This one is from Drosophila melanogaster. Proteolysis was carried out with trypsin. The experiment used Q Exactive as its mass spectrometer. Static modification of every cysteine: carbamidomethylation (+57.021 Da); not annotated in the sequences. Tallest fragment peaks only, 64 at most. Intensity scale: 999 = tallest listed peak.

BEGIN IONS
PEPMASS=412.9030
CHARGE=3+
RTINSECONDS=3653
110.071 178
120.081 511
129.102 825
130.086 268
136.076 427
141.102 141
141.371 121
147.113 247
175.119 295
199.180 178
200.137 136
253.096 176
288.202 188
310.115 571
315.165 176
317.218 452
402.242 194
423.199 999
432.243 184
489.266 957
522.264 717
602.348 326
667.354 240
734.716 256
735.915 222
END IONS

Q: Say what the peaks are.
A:
b_4	423.199
y_5	489.266
y_1-H2O	129.102
b_5	522.264
b_3	310.115
y_3	317.218
y_6	602.348
y_1-NH3	130.086
y_1	147.113
y_4	432.243
imm H	110.071

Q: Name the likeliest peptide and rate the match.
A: GHDIVLIGN[Deamidated]GLK
Chance of being right: 99%

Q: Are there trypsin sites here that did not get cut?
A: Missed sites: 0.

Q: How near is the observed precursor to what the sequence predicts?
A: From the calculated m/z, 412.9031, an error of -0.2 ppm follows.